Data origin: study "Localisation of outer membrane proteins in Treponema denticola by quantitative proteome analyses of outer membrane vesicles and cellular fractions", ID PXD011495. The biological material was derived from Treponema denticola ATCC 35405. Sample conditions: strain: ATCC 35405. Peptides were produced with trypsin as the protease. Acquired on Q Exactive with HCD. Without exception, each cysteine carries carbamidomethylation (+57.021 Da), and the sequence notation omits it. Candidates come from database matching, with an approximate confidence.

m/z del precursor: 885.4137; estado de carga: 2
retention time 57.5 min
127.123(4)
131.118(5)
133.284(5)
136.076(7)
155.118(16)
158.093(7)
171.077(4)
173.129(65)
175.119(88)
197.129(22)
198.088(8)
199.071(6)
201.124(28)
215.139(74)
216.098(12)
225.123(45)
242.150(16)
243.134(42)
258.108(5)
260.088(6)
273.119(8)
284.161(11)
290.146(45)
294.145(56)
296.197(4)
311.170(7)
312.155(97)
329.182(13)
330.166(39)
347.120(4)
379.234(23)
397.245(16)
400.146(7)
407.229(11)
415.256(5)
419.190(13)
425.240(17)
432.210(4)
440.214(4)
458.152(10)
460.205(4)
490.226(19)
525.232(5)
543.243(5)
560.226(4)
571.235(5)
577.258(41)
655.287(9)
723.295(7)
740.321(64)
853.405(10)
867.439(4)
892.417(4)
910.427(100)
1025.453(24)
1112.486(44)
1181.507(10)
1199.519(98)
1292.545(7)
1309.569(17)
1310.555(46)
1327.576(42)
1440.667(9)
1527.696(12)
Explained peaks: 175.119 is y(1) +R, 290.146 is y(2) +D, 419.190 is y(3) +E, 490.226 is y(4) +A, 577.258 is y(5) +S, 740.321 is y(6) +Y, 853.405 is y(7) +I, 910.427 is y(8) +G, 1025.453 is y(9) +N[+0.9840], 1112.486 is y(10) +S, 1199.519 is y(11) +S, 1327.576 is y(12) +Q, 1440.667 is y(13) +I, 1527.696 is y(14) +S, 243.134 is b(2) +EL, 330.166 is b(3) +S, 158.093 is y(1)-NH3, 273.119 is y(2)-NH3, 560.226 is y(5)-NH3, 723.295 is y(6)-NH3, 892.417 is y(8)-H2O, 1181.507 is y(11)-H2O, 1309.569 is y(12)-H2O, 1310.555 is y(12)-NH3, 655.287 is y(12)-H2O 2+, 225.123 is b(2)-H2O, 312.155 is b(3)-H2O, 425.240 is b(4)-H2O, 215.139 is a(2), 173.129 is int LS-CO, 198.088 is int QS-H2O, 201.124 is int LS, 216.098 is int QS, 242.150 is int IQ, 260.088 is int SN[+0.9840]G, 311.170 is int SIQ-H2O, 329.182 is int SIQ, 347.120 is int SSN[+0.9840]G, 136.076 is imm Y
Top candidate: ELSIQSSN[+0.9840]GIYSAEDR
Conf.: 0.99
Close rivals: none in contention
Modifications: deamidation on N8 | Calculated mass: 1768.8115 Da | Bonds covered: 14 of 15 | Protein match: Flagellin (TDE_1004, Q73NZ6) | Location: 92-107 | Protein's organism: Treponema denticola | Order taken from the database: E1-L2